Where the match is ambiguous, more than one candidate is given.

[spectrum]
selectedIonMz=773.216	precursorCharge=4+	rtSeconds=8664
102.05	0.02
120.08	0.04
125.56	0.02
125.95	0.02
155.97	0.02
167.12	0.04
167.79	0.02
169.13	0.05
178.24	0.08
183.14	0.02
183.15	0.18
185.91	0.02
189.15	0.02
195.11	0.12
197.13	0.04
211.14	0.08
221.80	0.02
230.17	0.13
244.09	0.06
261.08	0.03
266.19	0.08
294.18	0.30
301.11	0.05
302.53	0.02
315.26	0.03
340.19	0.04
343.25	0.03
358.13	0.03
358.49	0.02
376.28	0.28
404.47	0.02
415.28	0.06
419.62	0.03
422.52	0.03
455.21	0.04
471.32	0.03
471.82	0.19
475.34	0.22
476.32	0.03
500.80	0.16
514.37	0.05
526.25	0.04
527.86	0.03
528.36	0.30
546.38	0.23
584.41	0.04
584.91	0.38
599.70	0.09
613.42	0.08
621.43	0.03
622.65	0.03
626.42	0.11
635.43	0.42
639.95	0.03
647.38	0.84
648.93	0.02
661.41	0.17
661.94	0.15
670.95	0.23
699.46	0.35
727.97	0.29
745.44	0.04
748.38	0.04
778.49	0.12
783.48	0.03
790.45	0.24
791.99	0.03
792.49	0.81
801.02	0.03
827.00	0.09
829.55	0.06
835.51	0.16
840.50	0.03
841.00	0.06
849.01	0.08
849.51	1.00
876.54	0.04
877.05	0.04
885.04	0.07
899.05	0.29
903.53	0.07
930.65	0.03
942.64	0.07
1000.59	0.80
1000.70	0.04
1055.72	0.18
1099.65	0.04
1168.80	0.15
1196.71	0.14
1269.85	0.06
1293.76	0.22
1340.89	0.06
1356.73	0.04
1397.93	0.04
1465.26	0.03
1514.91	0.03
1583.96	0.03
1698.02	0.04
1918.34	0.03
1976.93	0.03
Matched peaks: 376.28 y1, 475.34 y2, 546.38 y3, 661.41 y4, 790.45 y5, 903.53 y6, 1000.59 y7, 500.80 y7^2+, 1099.65 y8, 1196.71 y9, 1293.76 y10, 647.38 y10^2+, 343.25 b1, 829.55 b3, 415.28 b3^2+, 942.64 b4, 471.82 b4^2+, 1055.72 b5, 528.36 b5^2+, 1168.80 b6, 584.91 b6^2+, 1269.85 b7, 635.43 b7^2+, 1340.89 b8, 670.95 b8^2+, 699.46 b9^2+, 727.97 b10^2+, 1583.96 b11, 792.49 b11^2+, 1698.02 b12, 849.51 b12^2+, 899.05 b13^2+, 626.42 b7-18^2+, 661.94 b8-18^2+, 783.48 b11-18^2+, 840.50 b12-18^2+, 841.00 b12-17^2+, 315.26 a1, 167.12 PP-28 internal, 169.13 VP-28 internal, 183.15 PI-28 internal, 195.11 PP internal, 197.13 VP internal, 211.14 PI internal, 244.09 EN internal, 294.18 VPP internal, 301.11 GEN internal, 340.19 PIE internal, 358.13 GGEN internal, 455.21 PIED internal, 526.25 PIEDA internal, 102.05 immonium E, 230.17 cleaved tag
Putative peptide: (+229.16)-LK(+229.16)EIIITAGGENVPPVPIEDAVK(+229.16), probability 0.99
PTMs: a TMT 6/10/11-plex tag on the N-terminus, a TMT 6/10/11-plex tag on K2 and a TMT 6/10/11-plex tag on K23
Elemental formula: C133[13C]12H244N29[15N]3O40
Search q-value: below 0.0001
Organism: Felis catus

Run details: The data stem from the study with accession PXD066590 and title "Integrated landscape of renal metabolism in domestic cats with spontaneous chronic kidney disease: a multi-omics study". The origin of the sample is Felis catus. Experimental condition: material: kidney medulla. Proteolysis: trypsin. Run on Orbitrap Fusion Lumos.